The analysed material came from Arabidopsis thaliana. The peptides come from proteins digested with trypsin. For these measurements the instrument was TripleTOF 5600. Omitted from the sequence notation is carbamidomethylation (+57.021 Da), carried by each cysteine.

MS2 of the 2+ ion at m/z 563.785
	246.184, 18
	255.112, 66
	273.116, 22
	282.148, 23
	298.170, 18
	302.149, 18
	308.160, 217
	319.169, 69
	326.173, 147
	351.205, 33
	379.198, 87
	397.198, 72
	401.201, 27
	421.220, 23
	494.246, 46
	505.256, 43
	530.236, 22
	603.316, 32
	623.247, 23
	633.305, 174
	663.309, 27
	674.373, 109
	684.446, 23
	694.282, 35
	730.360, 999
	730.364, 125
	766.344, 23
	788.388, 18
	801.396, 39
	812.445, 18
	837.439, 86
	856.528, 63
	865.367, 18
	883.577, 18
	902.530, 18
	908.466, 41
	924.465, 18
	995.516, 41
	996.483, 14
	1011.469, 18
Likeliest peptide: [Gln->pyro-Glu]-QLTAPAGWSGR
Confidence: almost certain, 99%
Molecular formula: C50H75N15O15
Matched intensity: 35%
Backbone bonds with an ion: 5 of 10
Neutral mass: 1125.555 Da
Assignments: y3 = 319.169; y4 = 505.256; y6 = 633.305; y7 = 730.364; y8 = 801.396; y8++ = 401.201; b3 = 326.173; b4 = 397.198; y3-NH3 = 302.149; b3-H2O = 308.160; b4-H2O = 379.198; a3 = 298.170